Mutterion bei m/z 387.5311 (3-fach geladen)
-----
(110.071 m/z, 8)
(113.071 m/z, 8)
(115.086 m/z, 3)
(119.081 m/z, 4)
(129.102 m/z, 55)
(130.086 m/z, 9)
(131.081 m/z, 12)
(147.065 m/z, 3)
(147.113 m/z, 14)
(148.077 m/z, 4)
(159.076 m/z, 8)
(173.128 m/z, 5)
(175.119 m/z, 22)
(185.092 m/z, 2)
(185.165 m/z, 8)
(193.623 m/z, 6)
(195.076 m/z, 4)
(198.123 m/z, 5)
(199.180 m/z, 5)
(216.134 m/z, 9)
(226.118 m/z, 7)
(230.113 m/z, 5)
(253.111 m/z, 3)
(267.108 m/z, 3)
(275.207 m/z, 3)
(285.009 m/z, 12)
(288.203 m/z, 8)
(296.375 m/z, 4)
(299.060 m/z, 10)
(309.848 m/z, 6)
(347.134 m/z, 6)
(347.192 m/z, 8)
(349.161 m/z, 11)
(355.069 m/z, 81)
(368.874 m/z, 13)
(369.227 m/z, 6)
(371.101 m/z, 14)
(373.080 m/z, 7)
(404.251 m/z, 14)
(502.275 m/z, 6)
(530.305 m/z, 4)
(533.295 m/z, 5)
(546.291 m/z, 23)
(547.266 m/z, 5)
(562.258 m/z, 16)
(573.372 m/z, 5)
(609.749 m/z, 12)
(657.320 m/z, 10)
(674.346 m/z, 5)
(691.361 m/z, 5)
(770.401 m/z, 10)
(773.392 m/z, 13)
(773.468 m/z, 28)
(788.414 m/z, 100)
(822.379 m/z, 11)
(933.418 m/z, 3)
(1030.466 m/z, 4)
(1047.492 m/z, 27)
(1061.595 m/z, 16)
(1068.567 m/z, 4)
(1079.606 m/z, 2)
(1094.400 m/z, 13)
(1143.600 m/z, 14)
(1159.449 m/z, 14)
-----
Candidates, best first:
- LPQTSDDEKK: probable, 90%
Modified residues: none
Precursor mass error: -0.5 ppm
Bonds covered: 5 of 9
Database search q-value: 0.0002
Protein: SRA stem-loop-interacting RNA-binding protein, mitochondrial (SLIRP, Q9GZT3)
Position in protein: 98-107
Taxon: Homo sapiens
Residues whose order the peaks leave open: P2-Q3, T4-D7
Identified fragments: 129.102: y1-H2O, 130.086: y1-NH3, 147.113: y1, 193.623: y3-H2O^2+, 275.207: y2, 404.251: y3, 822.379: y7, 933.418: y8-NH3, 1030.466: y9-NH3, 1047.492: y9

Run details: Derived from Homo sapiens. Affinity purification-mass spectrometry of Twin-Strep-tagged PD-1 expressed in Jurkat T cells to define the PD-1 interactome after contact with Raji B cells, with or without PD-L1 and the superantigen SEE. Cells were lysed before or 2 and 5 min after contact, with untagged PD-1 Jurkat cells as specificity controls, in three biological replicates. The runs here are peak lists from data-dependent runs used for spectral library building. Recorded for this sample: strain: Jurkat T cells with Raji B cells; material: cell lysate; extract: Strep-Tactin affinity purification of PD-1 complexes. Digestion of the proteins employed trypsin. The instrument used was Orbitrap Fusion Lumos. Processing: isotope clusters collapsed and converted to charge 1; other peaks left as measured.